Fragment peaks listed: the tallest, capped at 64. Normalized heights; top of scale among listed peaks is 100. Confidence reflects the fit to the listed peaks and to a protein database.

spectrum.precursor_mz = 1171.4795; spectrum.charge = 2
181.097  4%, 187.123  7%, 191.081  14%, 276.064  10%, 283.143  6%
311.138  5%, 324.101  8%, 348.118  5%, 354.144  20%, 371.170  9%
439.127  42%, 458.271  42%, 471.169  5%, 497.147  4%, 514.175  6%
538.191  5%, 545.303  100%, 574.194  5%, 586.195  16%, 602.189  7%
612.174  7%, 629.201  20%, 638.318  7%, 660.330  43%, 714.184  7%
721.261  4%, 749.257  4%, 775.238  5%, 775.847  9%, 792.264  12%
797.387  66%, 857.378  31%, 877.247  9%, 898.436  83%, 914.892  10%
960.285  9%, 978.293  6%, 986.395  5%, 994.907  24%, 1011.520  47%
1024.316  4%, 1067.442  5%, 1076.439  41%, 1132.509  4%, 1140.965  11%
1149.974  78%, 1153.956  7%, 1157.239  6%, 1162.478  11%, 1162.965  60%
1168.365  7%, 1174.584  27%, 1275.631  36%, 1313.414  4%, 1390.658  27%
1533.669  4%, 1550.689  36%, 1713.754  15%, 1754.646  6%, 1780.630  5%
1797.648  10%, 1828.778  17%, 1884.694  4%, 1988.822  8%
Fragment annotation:
- 191.081: b1+
- 276.064: internal C(+57.02)D
- 324.101: internal YC(+57.02)
- 354.144: b2+
- 439.127: internal YC(+57.02)D
- 458.271: y4+
- 514.175: b3+
- 545.303: y5+
- 602.189: internal YC(+57.02)DY
- 629.201: b4+
- 638.318: y11++
- 660.330: y6+
- 775.847: y13++
- 792.264: b5+
- 797.387: y7+
- 857.378: y14++
- 898.436: y8+
- 914.892: y15++
- 986.395: y16-NH3++
- 994.907: y16++
- 1011.520: y9+
- 1067.442: y17-H2O++
- 1076.439: y17++
- 1162.478: parent-H2O++
- 1162.965: parent-NH3++
- 1168.365: b8+
- 1174.584: y10+
- 1275.631: y11+
- 1313.414: b9-H2O+
- 1390.658: y12+
- 1533.669: y13-NH3+
- 1550.689: y13+
- 1713.754: y14+
- 1797.648: b13+
- 1828.778: y15+
- 1884.694: b14+
- 1988.822: y16+
Shortlist:
- (+43.01)-FYC(+57.02)DYC(+57.02)DTYLTHDSPSVR, probability 0.99
PTMs: carbamylation on the N-terminus, carbamidomethylation on C3 and carbamidomethylation on C6
Elemental formula: C101H140N26O35S2
Calculated monoisotopic mass: 2340.9416 Da
Matched intensity: 79%

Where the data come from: Species of origin: Homo sapiens. Recorded for this sample: strain: BT-474; material: cultured breast cancer cells; extract: full proteome, hydrophilic strong anion exchange fractionation; fraction: 24. Protease for the digest: trypsin. Peptides were fragmented with HCD.